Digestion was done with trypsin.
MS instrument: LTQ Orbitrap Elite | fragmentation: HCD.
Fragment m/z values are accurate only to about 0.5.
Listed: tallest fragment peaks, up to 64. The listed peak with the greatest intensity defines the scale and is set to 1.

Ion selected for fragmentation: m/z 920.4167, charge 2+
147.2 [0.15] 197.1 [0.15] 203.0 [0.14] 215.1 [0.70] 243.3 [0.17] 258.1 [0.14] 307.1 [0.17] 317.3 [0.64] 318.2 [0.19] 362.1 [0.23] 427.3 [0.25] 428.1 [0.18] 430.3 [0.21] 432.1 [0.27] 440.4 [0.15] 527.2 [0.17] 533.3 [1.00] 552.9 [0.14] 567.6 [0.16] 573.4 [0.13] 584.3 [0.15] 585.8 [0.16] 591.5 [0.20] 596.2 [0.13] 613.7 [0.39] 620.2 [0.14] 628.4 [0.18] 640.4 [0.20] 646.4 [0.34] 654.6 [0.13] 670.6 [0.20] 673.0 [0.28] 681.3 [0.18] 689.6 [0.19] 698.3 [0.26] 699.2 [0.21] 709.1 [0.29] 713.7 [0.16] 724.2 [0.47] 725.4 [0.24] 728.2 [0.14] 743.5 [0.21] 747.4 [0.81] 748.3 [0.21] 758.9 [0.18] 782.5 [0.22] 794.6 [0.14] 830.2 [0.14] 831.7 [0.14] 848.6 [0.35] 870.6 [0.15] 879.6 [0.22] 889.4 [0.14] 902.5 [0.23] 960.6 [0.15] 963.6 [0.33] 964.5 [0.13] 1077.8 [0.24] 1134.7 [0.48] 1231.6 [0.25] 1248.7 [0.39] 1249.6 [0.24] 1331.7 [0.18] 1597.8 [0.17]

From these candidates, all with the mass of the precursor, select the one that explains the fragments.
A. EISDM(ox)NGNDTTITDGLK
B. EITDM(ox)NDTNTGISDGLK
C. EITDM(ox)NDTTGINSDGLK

EISDM(ox)NGNDTTITDGLK, candidate A.

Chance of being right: 0.99
Peak annotations: 147.2 y1, 317.3 y3, 432.1 y4, 533.3 y5, 646.4 y6, 747.4 y7, 848.6 y8, 963.6 y9, 1077.8 y10, 1134.7 y11, 1248.7 y12, 1597.8 y15, 243.3 b2, 628.4 y6-H2O, 1231.6 y12-NH3, 427.3 b4-H2O, 215.1 a2, 748.3 y7 isotope, 964.5 y9 isotope, 1249.6 y12 isotope